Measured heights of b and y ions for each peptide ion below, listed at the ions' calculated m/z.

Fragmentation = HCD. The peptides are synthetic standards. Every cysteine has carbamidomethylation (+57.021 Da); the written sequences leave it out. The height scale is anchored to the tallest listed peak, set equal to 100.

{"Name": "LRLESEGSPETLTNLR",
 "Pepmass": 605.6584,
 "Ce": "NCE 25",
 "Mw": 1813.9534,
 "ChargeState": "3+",
 "Mz": [175.119,270.192,288.203,308.692,359.216,364.701,383.277,393.211,402.246,436.727,472.264,485.254,503.294,512.319,515.780,544.291,549.775,599.351,616.378,656.841,707.365,717.425,728.394,785.415,820.928,846.468,872.447,943.521,1087.574,1098.543,1199.590],
 "y": [2,2,2,1,2,1,1,3,7,8,100,5,32,3,4,1,4,2,17,2,2,35,7,14,1,12,77,23,1,5,3],
 "ion": ["y1","b2","y2","y5^2","y6^2","b6^2","b3","b7^2","y3","b8^2","y8^2","b9^2","y4","b4","y9^2","y10^2","b10^2","b5","y5","b12^2","b13^2","y6","b6","b7","b15^2","y7","b8","y8","y10","b10","b11"]}

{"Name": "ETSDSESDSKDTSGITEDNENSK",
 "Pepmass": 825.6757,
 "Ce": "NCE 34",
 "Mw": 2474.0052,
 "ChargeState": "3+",
 "Mz": [147.113,231.098,234.145,348.188,477.230,591.273,706.300,769.352,812.868,835.343,870.382,936.391,978.419,1049.475,1079.449,1106.496,1193.528,1294.576,1409.603],
 "y": [11,12,19,36,15,40,47,13,10,41,7,100,12,12,14,22,20,15,11],
 "ion": ["y1","b2","y2","y3","y4","y5","y6","y14^2","y15^2","y7","y16^2","y8","y18^2","y9","y20^2","y10","y11","y12","y13"]}

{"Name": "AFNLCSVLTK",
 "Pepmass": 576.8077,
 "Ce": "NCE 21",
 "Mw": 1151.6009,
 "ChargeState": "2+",
 "Mz": [147.113,219.113,248.160,333.156,361.245,410.733,446.240,460.313,467.755,541.289,547.345,606.270,693.302,707.376,792.371,820.460,905.455,934.503,1006.503,1081.571],
 "y": [10,53,20,45,15,1,23,6,48,22,23,8,2,81,4,44,5,100,4,1],
 "ion": ["y1","b2","y2","b3","y3","y7^2","b4","y4","y8^2","y9^2","y5","b5","b6","y6","b7","y7","b8","y8","b9","y9"]}

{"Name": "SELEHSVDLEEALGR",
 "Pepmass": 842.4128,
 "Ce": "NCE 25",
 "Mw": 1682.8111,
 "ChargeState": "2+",
 "Mz": [175.119,217.082,330.166,345.224,416.262,459.209,545.304,596.267,613.312,670.304,674.347,677.833,683.299,734.376,782.368,787.431,798.897,897.395,902.458,1001.526,1010.479,1088.558,1139.521,1225.617,1354.660],
 "y": [4,16,13,4,5,6,6,42,100,4,10,32,20,50,16,27,4,26,56,32,4,81,5,36,12],
 "ion": ["y1","b2","b3","y3","y4","b4","y5","b5","y11^2","b12^2","y6","y12^2","b6","y13^2","b7","y7","y14^2","b8","y8","y9","b9","y10","b10","y11","y12"]}

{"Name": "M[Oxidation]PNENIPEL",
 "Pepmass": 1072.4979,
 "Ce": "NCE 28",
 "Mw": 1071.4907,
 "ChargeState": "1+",
 "Mz": [245.095,358.197,359.138,471.281,488.181,602.224,715.308,941.403],
 "y": [4,19,3,3,11,35,100,3],
 "ion": ["b2","y3","b3","y4","b4","b5","b6","b8"]}

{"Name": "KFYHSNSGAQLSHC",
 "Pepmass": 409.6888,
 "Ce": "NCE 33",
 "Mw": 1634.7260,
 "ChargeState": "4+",
 "Mz": [179.048,258.615,288.650,316.107,332.166,386.674,389.188,403.139,430.190,432.704,461.214,496.733,516.224,560.762,576.293,644.282,663.325,777.368,921.421,992.458],
 "y": [22,7,4,75,5,2,24,100,8,30,81,41,45,2,12,2,3,3,7,6],
 "ion": ["y1","y4^2","b4^2","y2","b5^2","y7^2","b6^2","y3","y8^2","b7^2","b8^2","b9^2","y4","b10^2","b4","y5","b5","b6","b8","b9"]}

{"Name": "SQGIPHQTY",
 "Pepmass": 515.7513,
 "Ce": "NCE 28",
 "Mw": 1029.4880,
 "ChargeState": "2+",
 "Mz": [182.081,216.098,273.119,283.129,374.690,386.203,411.187,425.214,472.235,548.246,620.315,645.299,748.374,758.383,815.405,849.421],
 "y": [11,57,36,4,1,9,6,2,2,6,2,100,3,4,57,4],
 "ion": ["y1","b2","b3","y2","b7^2","b4","y3","b8^2","y8^2","y4","b6","y5","b7","y6","y7","b8"]}

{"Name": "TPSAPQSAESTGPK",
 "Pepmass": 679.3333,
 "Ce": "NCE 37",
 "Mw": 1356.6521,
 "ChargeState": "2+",
 "Mz": [147.113,199.108,244.166,286.140,301.187,357.177,402.235,452.722,454.230,489.267,501.249,536.767,618.309,628.810,689.346,776.378,869.400,904.437,1001.490,1072.527,1159.559,1256.612],
 "y": [2,28,10,19,12,14,10,1,1,19,32,3,10,8,12,34,1,12,100,12,18,1],
 "ion": ["y1","b2","y2","b3","y3","b4","y4","y9^2","b5","y5","y10^2","y11^2","y6","y13^2","y7","y8","b9","y9","y10","y11","y12","y13"]}

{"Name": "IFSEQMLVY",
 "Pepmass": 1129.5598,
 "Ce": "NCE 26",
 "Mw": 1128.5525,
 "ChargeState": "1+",
 "Mz": [261.160,281.150,348.192,394.234,477.234,525.274,605.293,653.333,736.333,782.375,849.417,948.486],
 "y": [5,2,3,1,6,2,24,6,100,1,75,48],
 "ion": ["b2","y2","b3","y3","b4","y4","b5","y5","b6","y6","b7","b8"]}

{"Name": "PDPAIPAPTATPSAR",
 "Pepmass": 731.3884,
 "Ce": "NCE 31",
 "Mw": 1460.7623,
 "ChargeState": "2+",
 "Mz": [175.119,213.087,310.140,381.177,400.717,430.241,436.235,484.762,494.261,531.289,541.304,591.314,602.326,625.349,662.351,703.373,800.426,871.463,968.516,1081.600,1152.637,1249.690],
 "y": [1,8,4,40,5,1,1,4,18,1,3,1,1,3,1,1,8,3,100,4,1,2],
 "ion": ["y1","b2","b3","b4","y8^2","y4","y9^2","y10^2","b5","y5","y11^2","b6","y6","y13^2","b7","y7","y8","y9","y10","y11","y12","y13"]}

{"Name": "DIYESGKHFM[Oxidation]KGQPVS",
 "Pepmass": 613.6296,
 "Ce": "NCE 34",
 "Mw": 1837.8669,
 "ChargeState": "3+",
 "Mz": [106.050,205.118,229.118,302.171,392.182,430.230,455.229,487.251,523.758,615.346,616.316,659.832,705.330,724.354,762.381,769.359,805.885,909.450,1046.509],
 "y": [34,11,86,100,14,4,3,8,10,9,17,38,10,26,11,14,59,9,12],
 "ion": ["y1","y2","b2","y3","b3","y4","y8^2","y5","y9^2","y6","y11^2","y12^2","b12^2","y13^2","y7","b13^2","y14^2","y8","y9"]}

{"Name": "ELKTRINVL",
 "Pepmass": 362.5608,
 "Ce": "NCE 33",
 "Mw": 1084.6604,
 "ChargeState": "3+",
 "Mz": [132.102,231.170,243.134,314.692,371.229,371.235,428.256,458.297,741.462,855.505],
 "y": [100,4,12,3,7,7,16,3,5,39],
 "ion": ["y1","y2","b2","b5^2","b3","b6^2","b7^2","y4","b6","b7"]}

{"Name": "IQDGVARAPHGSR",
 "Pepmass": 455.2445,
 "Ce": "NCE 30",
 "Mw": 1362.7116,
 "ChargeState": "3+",
 "Mz": [175.119,242.150,319.172,357.177,426.233,454.751,475.768,504.278,553.284,561.792,624.321,625.821],
 "y": [6,9,2,2,5,3,4,55,13,100,5,64],
 "ion": ["y1","b2","y3","b3","y8^2","b9^2","y9^2","y10^2","y5","y11^2","y6","y12^2"]}